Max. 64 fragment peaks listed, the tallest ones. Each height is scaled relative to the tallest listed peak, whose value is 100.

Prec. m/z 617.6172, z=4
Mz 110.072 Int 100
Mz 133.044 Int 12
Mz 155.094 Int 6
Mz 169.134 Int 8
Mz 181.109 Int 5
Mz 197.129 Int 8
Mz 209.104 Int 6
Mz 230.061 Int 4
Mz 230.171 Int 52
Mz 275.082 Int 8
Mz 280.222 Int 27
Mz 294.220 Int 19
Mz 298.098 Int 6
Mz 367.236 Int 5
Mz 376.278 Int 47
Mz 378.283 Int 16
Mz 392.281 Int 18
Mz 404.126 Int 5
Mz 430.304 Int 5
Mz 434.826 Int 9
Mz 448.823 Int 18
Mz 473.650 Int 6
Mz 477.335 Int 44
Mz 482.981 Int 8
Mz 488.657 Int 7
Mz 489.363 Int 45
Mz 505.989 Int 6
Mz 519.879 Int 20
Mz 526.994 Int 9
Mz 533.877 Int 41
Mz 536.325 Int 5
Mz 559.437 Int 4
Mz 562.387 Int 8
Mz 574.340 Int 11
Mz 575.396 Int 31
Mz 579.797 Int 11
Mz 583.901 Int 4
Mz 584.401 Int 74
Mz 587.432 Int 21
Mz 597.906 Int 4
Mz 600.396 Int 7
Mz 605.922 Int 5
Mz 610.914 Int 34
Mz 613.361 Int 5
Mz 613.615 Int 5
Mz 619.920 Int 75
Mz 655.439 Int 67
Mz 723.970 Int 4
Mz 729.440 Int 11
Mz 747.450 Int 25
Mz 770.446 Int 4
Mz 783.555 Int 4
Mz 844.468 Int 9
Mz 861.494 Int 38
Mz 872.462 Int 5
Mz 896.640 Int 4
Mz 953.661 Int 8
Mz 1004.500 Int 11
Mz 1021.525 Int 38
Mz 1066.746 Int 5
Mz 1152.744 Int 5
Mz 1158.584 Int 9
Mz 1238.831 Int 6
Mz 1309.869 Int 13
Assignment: (+229.16)-K(+229.16)PVIGITAAHC(+57.02)NEELK(+229.16)
Conf.: firm, 99%
Mods: a TMT 6/10/11-plex tag on the N-terminus, a TMT 6/10/11-plex tag on K1, carbamidomethylation on C11 and a TMT 6/10/11-plex tag on K16
Elemental formula: C101[13C]12H190N25[15N]3O30S
Monoisotopic mass: 2466.4237 Da
Mass error: +6.5 ppm
Backbone bonds with an ion: 13 of 15
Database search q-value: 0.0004
Protein: Peptidase C26 (Dhaf_1349, B8G287)
Position in protein: 4-19
Organism: Desulfitobacterium hafniense
Measured neutral mass: 2466.440 Da
Identified fragments:
immonium H: 110.072
immonium C(cam): 133.044
PV-CO internal: 169.134
AH-CO internal: 181.109
PV internal: 197.129
AH internal: 209.104
tag ion: 230.171
C(+57.02)N internal: 275.082
b1++: 294.220
HC(+57.02) internal: 298.098
PVIG internal: 367.236
y1+: 376.278
b3++: 392.281
C(+57.02)NE internal: 404.126
b4++: 448.823
b5++: 477.335
b10+++: 482.981
y2+: 489.363
b6++: 533.877
b11+++: 536.325
a1+: 559.437
b12+++: 574.340
b7-H2O++: 575.396
y7++: 579.797
b7++: 584.401
b1+: 587.432
y3-H2O+: 600.396
b8-H2O++: 610.914
p-NH3++++: 613.361
p-NH3++++ iso1: 613.615
b8++: 619.920
b9++: 655.439
b10++: 723.970
y4-H2O+: 729.440
y4+: 747.450
b3+: 783.555
y5-NH3+: 844.468
y5+: 861.494
b4+: 896.640
b5+: 953.661
y6-NH3+: 1004.500
y6+: 1021.525
b6+: 1066.746
y7+: 1158.584
b8+: 1238.831
b9+: 1309.869

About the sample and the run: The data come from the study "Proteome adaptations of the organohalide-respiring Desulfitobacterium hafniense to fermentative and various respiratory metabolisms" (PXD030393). The sample derives from Desulfitobacterium hafniense DCB-2. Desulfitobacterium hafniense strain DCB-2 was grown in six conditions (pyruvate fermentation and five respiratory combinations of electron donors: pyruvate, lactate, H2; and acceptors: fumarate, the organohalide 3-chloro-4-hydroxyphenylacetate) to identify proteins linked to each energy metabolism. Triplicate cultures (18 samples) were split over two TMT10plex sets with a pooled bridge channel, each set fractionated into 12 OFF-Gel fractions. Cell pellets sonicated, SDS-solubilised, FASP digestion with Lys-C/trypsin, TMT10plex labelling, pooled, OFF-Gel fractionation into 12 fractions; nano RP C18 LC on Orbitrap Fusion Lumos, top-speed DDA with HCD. Conditions of this sample: strain: DCB-2; material: cells; extract: OFF-Gel peptide fraction; fraction: 09. For digestion, trypsin was used. Acquisition details: instrument Orbitrap Fusion Lumos, fragmentation HCD.